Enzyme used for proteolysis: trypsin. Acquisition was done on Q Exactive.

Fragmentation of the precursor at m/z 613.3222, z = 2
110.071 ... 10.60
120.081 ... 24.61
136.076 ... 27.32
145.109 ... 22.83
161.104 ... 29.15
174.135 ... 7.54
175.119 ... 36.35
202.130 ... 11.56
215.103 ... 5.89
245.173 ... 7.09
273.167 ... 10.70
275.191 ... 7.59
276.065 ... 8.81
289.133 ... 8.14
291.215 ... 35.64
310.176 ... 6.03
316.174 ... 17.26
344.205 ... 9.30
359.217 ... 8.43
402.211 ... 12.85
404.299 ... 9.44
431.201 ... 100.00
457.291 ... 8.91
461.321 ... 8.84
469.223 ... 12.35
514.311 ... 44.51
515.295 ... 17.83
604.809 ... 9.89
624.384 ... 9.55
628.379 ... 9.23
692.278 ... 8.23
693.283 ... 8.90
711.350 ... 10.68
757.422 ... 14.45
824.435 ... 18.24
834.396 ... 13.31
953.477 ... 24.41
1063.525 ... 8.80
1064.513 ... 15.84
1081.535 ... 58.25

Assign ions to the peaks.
{"136.076": "immonium Y", "145.109": "cleaved tag", "175.119": "y1", "245.173": "a1", "273.167": "b1", "289.133": "y2-NH3", "402.211": "b2", "469.223": "y3", "515.295": "b3", "604.809": "prec-NH3²⁺", "628.379": "b4", "711.350": "y5", "757.422": "b5", "824.435": "y6", "953.477": "y7"}

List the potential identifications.
(itraq4)-QELLEYMR [confident]

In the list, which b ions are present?
b1, b2, b3, b4 and b5.

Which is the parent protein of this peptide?
Calcium-binding and coiled-coil domain-containing protein 1 (Calcoco1, Q8CGU1), residues 494 to 501.